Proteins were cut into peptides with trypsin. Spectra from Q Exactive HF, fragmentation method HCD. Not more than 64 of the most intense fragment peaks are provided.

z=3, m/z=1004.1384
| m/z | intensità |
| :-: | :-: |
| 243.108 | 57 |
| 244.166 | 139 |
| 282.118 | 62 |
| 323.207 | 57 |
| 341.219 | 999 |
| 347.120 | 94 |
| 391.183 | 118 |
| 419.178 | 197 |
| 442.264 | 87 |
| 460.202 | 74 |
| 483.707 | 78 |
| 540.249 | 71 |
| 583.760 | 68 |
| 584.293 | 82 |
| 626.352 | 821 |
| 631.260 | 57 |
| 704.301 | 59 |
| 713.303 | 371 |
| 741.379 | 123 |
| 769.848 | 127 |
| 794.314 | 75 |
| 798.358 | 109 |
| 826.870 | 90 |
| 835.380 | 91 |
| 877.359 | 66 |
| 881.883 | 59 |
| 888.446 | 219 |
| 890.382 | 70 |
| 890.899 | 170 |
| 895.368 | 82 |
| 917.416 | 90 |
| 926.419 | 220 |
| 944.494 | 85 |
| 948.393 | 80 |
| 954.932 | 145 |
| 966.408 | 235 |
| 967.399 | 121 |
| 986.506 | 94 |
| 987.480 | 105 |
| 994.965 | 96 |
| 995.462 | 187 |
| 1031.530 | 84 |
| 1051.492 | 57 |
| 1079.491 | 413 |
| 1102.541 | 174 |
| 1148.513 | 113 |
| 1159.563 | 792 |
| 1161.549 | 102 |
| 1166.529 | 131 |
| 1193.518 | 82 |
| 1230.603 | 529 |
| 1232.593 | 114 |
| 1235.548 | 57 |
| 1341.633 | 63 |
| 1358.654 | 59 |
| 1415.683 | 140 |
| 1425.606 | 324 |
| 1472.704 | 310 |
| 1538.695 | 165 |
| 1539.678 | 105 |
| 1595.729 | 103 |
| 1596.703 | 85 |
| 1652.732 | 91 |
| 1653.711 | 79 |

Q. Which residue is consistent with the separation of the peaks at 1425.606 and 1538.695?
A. They sit 113.089 apart, and that matches leucine or isoleucine (L/I) (residue mass 113.084).

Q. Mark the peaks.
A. 244.17 = y2; 341.22 = y3; 442.26 = y4; 626.35 = y6; 741.38 = y7; 888.45 = y8; 1102.54 = y10; 1159.56 = y11; 1230.60 = y12; 1358.65 = y13; 1415.68 = y14; 1472.70 = y15; 282.12 = b3; 419.18 = b4; 631.26 = b6; 895.37 = b8; 966.41 = b9; 483.71 = b9++; 1079.49 = b10; 540.25 = b10++; 1166.53 = b11; 583.76 = b11++; 1425.61 = b14; 713.30 = b14++; 1538.70 = b15; 769.85 = b15++; 798.36 = b16++; 1652.73 = b17; 826.87 = b17++; 890.90 = b18++; 926.42 = b19++; 954.93 = b20++; 323.21 = y3-H2O; 1341.63 = y13-NH3; 877.36 = b8-H2O; 948.39 = b9-H2O; 1148.51 = b11-H2O; 1235.55 = b12-H2O; 704.30 = b14-H2O++; 917.42 = b19-H2O++; 995.46 = b21-H2O++; 391.18 = a4; 1051.49 = a10; 243.11 = internal-GGQ; 347.12 = internal-SSGD

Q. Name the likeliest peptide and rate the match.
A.
1. GSHHPDYTALSSGDLGGQAGVDFDPSTPPK, probability 99%

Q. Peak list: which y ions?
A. y2, y3, y4, y6, y7, y8, y10, y11, y12, y13, y14 and y15.

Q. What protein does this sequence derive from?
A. Leucine zipper putative tumor suppressor 1 (LZTS1, Q9Y250), residues 76 to 105.